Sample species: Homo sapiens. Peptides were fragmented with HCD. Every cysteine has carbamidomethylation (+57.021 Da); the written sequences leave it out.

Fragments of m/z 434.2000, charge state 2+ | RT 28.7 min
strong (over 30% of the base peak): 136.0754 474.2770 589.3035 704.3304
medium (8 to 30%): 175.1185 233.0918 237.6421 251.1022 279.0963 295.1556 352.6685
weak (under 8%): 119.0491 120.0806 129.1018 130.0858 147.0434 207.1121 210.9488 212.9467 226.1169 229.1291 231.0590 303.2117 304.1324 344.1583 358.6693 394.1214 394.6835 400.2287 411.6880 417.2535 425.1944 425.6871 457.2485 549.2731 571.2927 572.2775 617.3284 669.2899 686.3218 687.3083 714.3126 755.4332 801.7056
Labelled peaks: 136.0754 is imm(Y) | 175.1185 is y1 | 229.1291 is y4-NH3++ | 231.0590 is internal-DD | 237.6421 is y4++ | 251.1022 is a2 | 279.0963 is b2 | 295.1556 is y5++ | 303.2117 is y2 | 344.1583 is y6-NH3++ | 352.6685 is y6++ | 394.1214 is b3 | 400.2287 is y3-NH3 | 417.2535 is y3 | 425.1944 is p-H2O++ | 425.6871 is p-NH3++ | 457.2485 is y4-NH3 | 474.2770 is y4 | 571.2927 is y5-H2O | 572.2775 is y5-NH3 | 589.3035 is y5 | 686.3218 is y6-H2O | 687.3083 is y6-NH3 | 704.3304 is y6
Assignment: YDDGNKR (prob. 0.99)
PTMs: none | Molecular formula: C35H54N12O14 | Mass error: -3.2 ppm | Protein match: Vasodilator-stimulated phosphoprotein (VASP, P50552) | Position in protein: 16-22